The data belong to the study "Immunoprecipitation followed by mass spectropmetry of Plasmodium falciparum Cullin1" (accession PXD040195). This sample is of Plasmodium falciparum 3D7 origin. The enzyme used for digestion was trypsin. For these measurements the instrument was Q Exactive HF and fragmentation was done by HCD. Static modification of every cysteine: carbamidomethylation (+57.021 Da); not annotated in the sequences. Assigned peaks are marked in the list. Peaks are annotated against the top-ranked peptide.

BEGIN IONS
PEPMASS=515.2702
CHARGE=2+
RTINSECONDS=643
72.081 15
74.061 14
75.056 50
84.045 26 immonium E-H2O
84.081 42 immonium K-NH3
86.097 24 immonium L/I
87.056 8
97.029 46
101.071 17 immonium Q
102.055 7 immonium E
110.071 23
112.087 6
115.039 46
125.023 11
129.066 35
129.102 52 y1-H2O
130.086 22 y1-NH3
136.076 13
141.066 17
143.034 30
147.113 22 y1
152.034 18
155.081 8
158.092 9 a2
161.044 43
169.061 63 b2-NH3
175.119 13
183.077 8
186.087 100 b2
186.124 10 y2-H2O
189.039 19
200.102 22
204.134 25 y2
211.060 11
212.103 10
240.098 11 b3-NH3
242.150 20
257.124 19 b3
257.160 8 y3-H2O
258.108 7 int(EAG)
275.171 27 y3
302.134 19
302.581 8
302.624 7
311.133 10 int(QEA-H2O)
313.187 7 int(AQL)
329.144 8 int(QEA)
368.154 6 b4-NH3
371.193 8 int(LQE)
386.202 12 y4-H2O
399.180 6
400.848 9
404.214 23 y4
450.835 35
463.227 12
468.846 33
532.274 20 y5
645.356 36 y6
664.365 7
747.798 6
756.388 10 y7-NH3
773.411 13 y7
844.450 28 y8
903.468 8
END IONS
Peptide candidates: {"GQAQLQEAGK": "high"}
Molecular formula: C42H72N14O16
Theoretical neutral mass: 1028.5251 Da
Explained intensity: 51%
Bond coverage: 8 of 9
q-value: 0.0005
Organism: Plasmodium falciparum
Order not fixed by the main ion series: G1-Q2